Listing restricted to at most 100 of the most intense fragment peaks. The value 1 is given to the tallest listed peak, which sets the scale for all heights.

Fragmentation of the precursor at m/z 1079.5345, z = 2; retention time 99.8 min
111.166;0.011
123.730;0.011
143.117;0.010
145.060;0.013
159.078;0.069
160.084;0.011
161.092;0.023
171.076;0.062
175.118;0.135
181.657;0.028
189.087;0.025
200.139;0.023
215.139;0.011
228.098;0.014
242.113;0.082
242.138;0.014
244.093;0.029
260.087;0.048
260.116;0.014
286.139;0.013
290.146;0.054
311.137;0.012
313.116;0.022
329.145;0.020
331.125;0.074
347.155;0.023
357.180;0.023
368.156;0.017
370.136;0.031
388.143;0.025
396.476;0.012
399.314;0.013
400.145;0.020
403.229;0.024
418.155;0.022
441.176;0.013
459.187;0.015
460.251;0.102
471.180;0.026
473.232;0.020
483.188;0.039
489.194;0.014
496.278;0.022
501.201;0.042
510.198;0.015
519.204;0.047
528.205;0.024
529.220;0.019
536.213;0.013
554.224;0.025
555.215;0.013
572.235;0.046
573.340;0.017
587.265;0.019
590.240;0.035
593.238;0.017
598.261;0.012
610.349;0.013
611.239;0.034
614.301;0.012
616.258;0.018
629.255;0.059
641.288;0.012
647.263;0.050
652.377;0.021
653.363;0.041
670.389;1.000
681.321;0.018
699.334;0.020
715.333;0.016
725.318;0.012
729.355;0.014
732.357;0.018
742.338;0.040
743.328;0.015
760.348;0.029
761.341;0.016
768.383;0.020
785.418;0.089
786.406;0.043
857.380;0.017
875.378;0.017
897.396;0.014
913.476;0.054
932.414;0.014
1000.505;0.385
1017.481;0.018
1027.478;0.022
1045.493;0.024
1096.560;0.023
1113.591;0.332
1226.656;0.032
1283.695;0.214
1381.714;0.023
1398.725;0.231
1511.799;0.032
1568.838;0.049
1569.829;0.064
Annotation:
175.12	y1
290.15	y2
403.23	y3
460.25	y4
573.34	y5
670.39	y6
785.42	y7
913.48	y8
1000.51	y9
1113.59	y10
1283.70	y12
1398.73	y13
1511.80	y14
1568.84	y15
189.09	b2
347.16	b4
519.20	b6
590.24	b7
647.26	b8
760.35	b9
875.38	b10
1045.49	b12
652.38	y6-H2O
653.36	y6-NH3
768.38	y7-NH3
1096.56	y10-NH3
1381.71	y13-NH3
171.08	b2-H2O
242.11	b3-H2O
329.15	b4-H2O
501.20	b6-H2O
572.24	b7-H2O
629.26	b8-H2O
742.34	b9-H2O
1027.48	b12-H2O
161.09	a2
732.36	a9
1017.48	a12
145.06	int SG
159.08	int SA
244.09	int QD
260.09	int SGD
286.14	int GID
313.12	int SQD-H2O
331.13	int SQD
357.18	int DAGI
496.28	int PLGLD
1569.83	y15 M+1
Proposed sequence: TSASGDAGIDGIISQDPLGLDR
Reliability: almost certain
Not ruled out: -
Intensity explained: 81%; Cleavages seen: 17 of 21; From protein: Probable restriction system protein Mrr (mrr, I6Y9K2); Residues: 190-211; Species: Mycobacterium tuberculosis; Measured neutral mass: 2157.054 Da; Residues whose order the peaks leave open: T1-S2, A3-S4, G5-D6, G11-I12

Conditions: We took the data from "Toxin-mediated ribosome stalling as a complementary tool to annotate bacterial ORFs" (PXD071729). In terms of species, the sample is from Mycobacterium tuberculosis H37Rv. Proteins were digested with trypsin. Data were collected on Orbitrap Eclipse.